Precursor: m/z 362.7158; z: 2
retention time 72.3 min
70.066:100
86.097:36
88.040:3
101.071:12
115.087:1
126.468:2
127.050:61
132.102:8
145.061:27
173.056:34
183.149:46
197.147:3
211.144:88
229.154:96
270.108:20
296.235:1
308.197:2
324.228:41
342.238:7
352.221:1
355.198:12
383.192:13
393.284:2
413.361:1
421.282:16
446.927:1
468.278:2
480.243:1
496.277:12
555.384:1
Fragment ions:
imm(P) 70.066
imm(L/I) 86.097
imm(D) 88.040
y1 132.102
a2 145.061
b2 173.056
y2-H2O 211.144
y2 229.154
b3 270.108
y3-H2O 324.228
y3 342.238
a4 355.198
b4 383.192
int PIIP 421.282
a5 468.278
b5 496.277
Ranking: {"GDPIIPL": 0.98}
Modified residues: none; Calculated mass: 723.4167 Da; Mass error: +0.5 ppm; Share of listed intensity explained: 79%; Bond coverage: 5 of 6; Species: Sordaria macrospora; Observed mass: 723.417 Da; Peptide ends: one end was not made by the enzyme; Residues whose order the peaks leave open: G1-D2

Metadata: The sample originates from Sordaria macrospora. Sample conditions: strain: R19027 (wild type); genotype: wild type; genome: PRJNA391581; material: mycelium; time: 7 days; medium: BMM liquid medium; method: trypsin digestion, pH 8. The sample was digested using trypsin.